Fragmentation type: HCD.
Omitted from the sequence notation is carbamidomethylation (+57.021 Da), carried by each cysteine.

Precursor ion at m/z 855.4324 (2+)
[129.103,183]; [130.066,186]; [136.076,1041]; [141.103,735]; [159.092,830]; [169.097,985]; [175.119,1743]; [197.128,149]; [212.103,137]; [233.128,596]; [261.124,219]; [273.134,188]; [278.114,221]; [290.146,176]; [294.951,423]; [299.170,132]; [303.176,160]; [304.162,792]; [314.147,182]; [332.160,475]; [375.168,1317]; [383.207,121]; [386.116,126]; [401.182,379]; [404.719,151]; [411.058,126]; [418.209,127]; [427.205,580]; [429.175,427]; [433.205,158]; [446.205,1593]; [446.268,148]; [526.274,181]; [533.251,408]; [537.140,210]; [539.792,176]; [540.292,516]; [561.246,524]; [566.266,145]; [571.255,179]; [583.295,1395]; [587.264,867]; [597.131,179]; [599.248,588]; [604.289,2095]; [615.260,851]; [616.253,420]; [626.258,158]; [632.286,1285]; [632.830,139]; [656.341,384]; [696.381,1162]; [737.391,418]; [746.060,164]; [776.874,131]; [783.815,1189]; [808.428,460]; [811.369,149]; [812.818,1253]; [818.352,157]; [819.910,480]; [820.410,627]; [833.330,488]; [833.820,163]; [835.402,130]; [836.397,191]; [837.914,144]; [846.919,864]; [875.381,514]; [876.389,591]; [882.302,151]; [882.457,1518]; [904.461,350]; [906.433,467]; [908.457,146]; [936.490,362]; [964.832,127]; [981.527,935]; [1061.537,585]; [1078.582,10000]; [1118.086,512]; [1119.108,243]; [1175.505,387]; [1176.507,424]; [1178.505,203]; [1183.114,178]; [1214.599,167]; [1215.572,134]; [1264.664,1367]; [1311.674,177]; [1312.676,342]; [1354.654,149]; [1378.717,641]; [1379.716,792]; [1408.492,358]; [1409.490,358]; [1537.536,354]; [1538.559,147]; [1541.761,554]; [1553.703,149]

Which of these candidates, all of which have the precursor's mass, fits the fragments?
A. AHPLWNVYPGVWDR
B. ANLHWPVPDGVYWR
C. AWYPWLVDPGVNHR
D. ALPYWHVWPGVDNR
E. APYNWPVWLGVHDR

Result: E, APYNWPVWLGVHDR. Per candidate, the matched b and y ions number 3 for A, 3 for B, 2 for C, 2 for D and 19 for E.

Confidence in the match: firm
Ions assigned:
136.076 imm. Y
141.103 a2
159.092 imm. W
169.097 b2
175.119 y1
197.128 internal PV
233.128 internal PY-CO
261.124 internal PY
278.114 internal YN
290.146 y2
304.162 a3
314.147 b3-H2O
332.160 b3
375.168 internal PYN
383.207 internal WPV
418.209 a4
427.205 y3
429.175 b4-NH3
446.205 b4
526.274 y4
539.792 y9++
561.246 internal PYNW
566.266 y5-NH3
583.295 y5
604.289 a5
615.260 b5-NH3
632.286 b5
632.830 y10++
696.381 y6
811.369 b7-NH3
819.910 y13++
820.410 y13++ isotope
846.919 parent-NH3++
882.457 y7
981.527 y8
1078.582 y9
1264.664 y10
1378.717 y11
1379.716 y11 isotope
1541.761 y12